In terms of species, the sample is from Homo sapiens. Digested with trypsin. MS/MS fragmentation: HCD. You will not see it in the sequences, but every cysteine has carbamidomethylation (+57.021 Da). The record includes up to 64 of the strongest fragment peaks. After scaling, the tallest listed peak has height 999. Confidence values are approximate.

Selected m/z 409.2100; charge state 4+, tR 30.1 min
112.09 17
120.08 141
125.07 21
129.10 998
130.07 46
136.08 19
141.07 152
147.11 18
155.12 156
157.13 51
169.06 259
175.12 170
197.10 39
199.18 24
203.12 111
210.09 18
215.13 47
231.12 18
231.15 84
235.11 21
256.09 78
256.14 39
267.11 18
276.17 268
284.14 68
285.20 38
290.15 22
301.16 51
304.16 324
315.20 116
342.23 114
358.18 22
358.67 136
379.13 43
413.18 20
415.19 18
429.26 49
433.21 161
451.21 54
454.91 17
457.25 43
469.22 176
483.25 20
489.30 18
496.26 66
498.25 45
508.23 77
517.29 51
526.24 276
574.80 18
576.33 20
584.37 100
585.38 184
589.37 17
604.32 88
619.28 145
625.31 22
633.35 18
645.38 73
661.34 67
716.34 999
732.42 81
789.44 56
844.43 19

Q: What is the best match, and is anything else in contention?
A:
- EGSGRGVFKPWEER (99%)

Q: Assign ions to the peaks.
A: 112.09 (Imm-R-NH3) | 120.08 (Imm-F) | 169.06 (b2-H2O) | 175.12 (y1) | 235.11 (b5-H2O^2+) | 256.09 (b3-H2O) | 256.14 (PW-CO internal) | 276.17 (FK internal) | 284.14 (PW internal) | 301.16 (SGR internal) | 304.16 (y2) | 358.18 (GSGR internal) | 358.67 (y5^2+) | 413.18 (PWE internal) | 415.19 (y3-H2O) | 433.21 (y3) | 469.22 (b5-H2O) | 483.25 (y12^3+) | 496.26 (y7^2+) | 526.24 (b6-H2O) | 619.28 (y4) | 625.31 (b7-H2O) | 716.34 (y5) | 844.43 (y6)

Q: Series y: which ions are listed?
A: y1, y2, y3, y4, y5, y6, y7 and y12.

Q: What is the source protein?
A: PITH domain-containing protein 1 (PITHD1, Q9GZP4), residues 48 to 61.

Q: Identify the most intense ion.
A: m/z 716.34 = y5; the last 5 residues (PWEER), charge 1+.

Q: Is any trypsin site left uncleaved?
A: The chain stayed uncut after R5, which makes 1.